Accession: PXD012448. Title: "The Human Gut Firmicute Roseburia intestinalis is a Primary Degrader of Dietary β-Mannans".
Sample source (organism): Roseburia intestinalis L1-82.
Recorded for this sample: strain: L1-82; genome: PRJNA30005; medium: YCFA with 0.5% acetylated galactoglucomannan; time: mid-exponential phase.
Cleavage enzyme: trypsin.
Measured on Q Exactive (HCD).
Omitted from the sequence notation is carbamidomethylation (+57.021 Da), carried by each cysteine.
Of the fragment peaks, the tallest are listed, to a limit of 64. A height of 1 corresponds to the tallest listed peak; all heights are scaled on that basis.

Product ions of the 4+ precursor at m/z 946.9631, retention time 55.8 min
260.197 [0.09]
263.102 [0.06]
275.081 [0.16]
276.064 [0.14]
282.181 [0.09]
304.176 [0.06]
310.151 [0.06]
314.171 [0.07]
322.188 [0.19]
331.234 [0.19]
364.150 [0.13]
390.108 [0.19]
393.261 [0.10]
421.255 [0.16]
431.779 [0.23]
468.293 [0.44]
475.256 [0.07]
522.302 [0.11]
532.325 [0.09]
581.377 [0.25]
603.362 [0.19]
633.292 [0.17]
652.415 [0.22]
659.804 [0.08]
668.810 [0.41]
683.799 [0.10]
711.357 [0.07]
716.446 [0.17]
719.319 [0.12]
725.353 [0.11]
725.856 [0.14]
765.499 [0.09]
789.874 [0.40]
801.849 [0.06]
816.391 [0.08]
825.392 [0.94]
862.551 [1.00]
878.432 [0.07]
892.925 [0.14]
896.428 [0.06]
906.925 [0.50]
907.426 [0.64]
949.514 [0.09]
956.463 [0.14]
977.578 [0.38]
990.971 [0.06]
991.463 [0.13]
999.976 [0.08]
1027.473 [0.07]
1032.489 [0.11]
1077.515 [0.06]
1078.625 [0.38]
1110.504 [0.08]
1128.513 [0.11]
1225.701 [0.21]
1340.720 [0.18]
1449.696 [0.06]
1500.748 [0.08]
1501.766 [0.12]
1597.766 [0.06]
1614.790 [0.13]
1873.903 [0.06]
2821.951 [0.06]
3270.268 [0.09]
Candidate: LVAHTGMDAMTHAIEAYVSTANCDFTDPLALHAIK
Probability correct: 0.99
Runners-up: none found
PTMs: only the fixed ones; Elemental formula: C165H258N44O52S3; Theoretical neutral mass: 3783.8059 Da; Share of listed intensity explained: 87%; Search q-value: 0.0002; Protein match: Alcohol dehydrogenase, iron-dependent (adhE, C7GES6); Species: Roseburia intestinalis; Neutral mass: 3783.823 Da
Marked peaks: 260.20 is y2, 263.10 is internal DF, 275.08 is internal NC, 276.06 is internal CD, 282.18 is internal PLA, 310.15 is internal AHT, 314.17 is internal AIE, 322.19 is internal HAI, 331.23 is y3, 364.15 is internal EAY, 390.11 is internal NCD, 393.26 is a4, 421.26 is b4, 431.78 is y8++, 468.29 is y4, 522.30 is b5, 532.33 is internal PLALH, 581.38 is y5, 603.36 is internal PLALHA, 633.29 is b12++, 652.42 is y6, 659.80 is b13-H2O++, 668.81 is b13++, 725.35 is b14++, 725.86 is b14++ isotope, 765.50 is y7, 789.87 is b15++, 816.39 is b16-H2O++, 825.39 is b8, 862.55 is y8, 896.43 is b9, 906.93 is b17++, 907.43 is b17++ isotope, 956.46 is b18++, 977.58 is y9, 990.97 is b19-H2O++, 999.98 is b19++, 1027.47 is b10, 1078.63 is y10, 1110.50 is b11-H2O, 1128.51 is b11, 1225.70 is y11, 1340.72 is y12, 1449.70 is b14, 1500.75 is y13, 1597.77 is y14-NH3, 1614.79 is y14, 1873.90 is y17